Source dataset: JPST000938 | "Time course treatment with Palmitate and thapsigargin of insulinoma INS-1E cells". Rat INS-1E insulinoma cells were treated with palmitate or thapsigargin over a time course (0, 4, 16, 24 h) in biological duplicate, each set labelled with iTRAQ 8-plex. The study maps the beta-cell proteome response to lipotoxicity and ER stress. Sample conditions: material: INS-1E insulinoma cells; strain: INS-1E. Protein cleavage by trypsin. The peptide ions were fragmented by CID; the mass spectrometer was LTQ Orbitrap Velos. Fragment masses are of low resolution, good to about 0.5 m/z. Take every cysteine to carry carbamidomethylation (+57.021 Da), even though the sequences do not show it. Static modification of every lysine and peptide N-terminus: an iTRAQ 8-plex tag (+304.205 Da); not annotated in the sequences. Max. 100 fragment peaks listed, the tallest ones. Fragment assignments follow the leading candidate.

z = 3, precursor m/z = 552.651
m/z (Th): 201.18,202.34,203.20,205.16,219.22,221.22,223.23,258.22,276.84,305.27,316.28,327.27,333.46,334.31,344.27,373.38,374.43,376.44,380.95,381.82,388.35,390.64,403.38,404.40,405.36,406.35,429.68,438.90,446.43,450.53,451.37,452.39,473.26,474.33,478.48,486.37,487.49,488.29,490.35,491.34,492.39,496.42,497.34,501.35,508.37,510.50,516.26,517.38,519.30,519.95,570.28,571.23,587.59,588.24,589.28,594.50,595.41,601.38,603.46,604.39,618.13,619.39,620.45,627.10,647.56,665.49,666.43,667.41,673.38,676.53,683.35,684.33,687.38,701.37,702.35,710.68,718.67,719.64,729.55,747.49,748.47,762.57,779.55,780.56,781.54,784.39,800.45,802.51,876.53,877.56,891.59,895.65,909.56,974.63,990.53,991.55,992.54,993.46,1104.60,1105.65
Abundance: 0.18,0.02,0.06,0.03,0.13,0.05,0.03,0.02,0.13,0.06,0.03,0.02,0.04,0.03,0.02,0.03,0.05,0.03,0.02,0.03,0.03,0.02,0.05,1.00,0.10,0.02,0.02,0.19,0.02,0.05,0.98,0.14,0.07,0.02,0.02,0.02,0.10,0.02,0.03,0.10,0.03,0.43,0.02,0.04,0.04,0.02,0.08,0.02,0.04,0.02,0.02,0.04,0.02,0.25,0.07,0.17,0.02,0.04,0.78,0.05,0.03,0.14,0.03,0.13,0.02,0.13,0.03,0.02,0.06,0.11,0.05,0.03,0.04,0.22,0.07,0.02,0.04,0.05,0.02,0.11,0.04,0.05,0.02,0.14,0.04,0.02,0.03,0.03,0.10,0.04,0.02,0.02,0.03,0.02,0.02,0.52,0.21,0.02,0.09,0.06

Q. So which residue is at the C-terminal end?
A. Lysine, i.e. K.

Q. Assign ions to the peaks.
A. y1+ +K at 451.37; y2++ +T at 276.84; y3+ +I at 665.49; y4+ +D at 780.56; y5+ +E at 909.56; y6++ +Q at 519.30; y8++ +SQ at 627.10; b1+ +V at 404.40; b2+ +S at 491.34; b3+ +Q at 619.39; b4+ +Q at 747.49; b5+ +E at 876.53; b5++ at 438.90; b6+ +D at 991.55; b6++ at 496.42; b7+ +I at 1104.60; b8++ +T at 603.46; b3-H2O+ at 601.38; b6-H2O++ at 487.49; b8-H2O++ at 594.50; b1+ isotope at 405.36; y1+ isotope at 452.39; b2+ isotope at 492.39; b3+ isotope at 620.45; y3+ isotope at 666.43; b4+ isotope at 748.47; y4+ isotope at 781.54; b5+ isotope at 877.56; b6+ isotope at 992.54; b7+ isotope at 1105.65

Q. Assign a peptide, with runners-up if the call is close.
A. VSQQEDITK
How sure: very high
Other candidates: none in contention

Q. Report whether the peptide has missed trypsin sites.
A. No missed sites.

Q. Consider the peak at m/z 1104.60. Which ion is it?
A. What appears at m/z 1104.60 is b7+, namely the first 7 residues (VSQQEDI), charge 1+.

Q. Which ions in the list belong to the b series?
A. b1, b2, b3, b4, b5, b6, b7 and b8.